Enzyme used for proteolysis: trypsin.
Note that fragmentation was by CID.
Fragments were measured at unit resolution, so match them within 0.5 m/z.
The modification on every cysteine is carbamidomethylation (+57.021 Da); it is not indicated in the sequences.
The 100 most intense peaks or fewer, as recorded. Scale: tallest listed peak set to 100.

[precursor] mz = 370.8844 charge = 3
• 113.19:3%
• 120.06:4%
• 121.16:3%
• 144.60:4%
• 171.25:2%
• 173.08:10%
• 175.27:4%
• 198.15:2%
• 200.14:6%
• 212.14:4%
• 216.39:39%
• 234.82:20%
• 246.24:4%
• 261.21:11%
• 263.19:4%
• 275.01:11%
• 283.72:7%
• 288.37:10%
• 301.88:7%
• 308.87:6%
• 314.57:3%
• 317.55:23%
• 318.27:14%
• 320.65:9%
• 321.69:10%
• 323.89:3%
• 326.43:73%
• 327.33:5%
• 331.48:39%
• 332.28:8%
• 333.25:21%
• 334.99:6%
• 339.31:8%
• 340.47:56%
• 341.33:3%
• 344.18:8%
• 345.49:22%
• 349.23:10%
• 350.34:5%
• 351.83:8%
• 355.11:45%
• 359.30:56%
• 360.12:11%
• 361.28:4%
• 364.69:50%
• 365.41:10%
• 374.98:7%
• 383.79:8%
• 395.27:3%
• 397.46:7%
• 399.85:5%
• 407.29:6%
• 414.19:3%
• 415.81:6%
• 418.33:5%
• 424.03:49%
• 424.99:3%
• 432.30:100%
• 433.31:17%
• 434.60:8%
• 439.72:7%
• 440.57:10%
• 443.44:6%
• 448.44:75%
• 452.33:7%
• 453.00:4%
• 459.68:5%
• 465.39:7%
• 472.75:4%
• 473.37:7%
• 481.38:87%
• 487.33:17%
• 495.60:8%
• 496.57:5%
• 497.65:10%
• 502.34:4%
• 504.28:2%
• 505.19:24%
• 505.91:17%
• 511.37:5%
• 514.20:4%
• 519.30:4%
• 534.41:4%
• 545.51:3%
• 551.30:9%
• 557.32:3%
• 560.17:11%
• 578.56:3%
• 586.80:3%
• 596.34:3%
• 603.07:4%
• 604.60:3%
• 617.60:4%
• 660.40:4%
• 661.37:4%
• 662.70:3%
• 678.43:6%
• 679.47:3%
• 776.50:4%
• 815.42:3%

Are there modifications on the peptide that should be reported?
Modifications to report: none.

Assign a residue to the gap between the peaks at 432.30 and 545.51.
Observed 113.21, residue mass 113.08, matched to leucine or isoleucine (L/I).

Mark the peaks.
- y1, 175.27
- y3, 345.49
- y4, 432.30
- y5, 545.51
- y8 2+, 448.44
- b2, 216.39
- b6 2+, 340.47
- b5-H2O 2+, 275.01
- b6-H2O 2+ or y9-H2O 3+, 331.48
- y4 isotope, 433.31

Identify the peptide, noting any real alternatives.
{"TNRPPLSVAR": 0.99}

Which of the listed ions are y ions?
y1, y3, y4, y5 and y8.

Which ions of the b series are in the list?
b2 and b6.

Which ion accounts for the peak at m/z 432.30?
m/z 432.30 = y4; the last 4 residues (SVAR), charge 1+.

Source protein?
Ribosomal protein L18 (rpl18, Q70MP0), residues 58 to 67; the same sequence is also encoded elsewhere (other genes: 3).